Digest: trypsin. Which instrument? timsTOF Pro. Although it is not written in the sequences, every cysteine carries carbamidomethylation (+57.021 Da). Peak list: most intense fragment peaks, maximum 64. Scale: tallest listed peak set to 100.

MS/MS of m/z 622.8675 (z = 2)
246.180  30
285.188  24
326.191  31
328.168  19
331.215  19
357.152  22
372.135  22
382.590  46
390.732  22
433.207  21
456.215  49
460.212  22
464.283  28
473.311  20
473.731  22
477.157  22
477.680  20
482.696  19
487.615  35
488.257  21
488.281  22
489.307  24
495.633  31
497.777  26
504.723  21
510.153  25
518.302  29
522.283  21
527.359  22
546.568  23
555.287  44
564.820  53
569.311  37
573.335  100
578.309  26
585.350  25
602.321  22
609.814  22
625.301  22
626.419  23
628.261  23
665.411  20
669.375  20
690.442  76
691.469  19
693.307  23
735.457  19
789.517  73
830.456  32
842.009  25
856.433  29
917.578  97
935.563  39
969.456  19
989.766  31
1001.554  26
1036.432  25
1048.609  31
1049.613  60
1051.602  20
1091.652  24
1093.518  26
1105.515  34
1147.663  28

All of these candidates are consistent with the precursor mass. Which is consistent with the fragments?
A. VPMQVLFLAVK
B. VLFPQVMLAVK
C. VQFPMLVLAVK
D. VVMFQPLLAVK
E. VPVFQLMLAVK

The answer is A, VPMQVLFLAVK.

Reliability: 0.98
Fragment assignments:
246.180 y(2)
328.168 b(3)
456.215 b(4)
473.311 internal VLFL
488.281 internal QVLF
555.287 b(5)
564.820 y(10)-NH3++
573.335 y(10)++
690.442 y(6)
789.517 y(7)
917.578 y(8)
1048.609 y(9)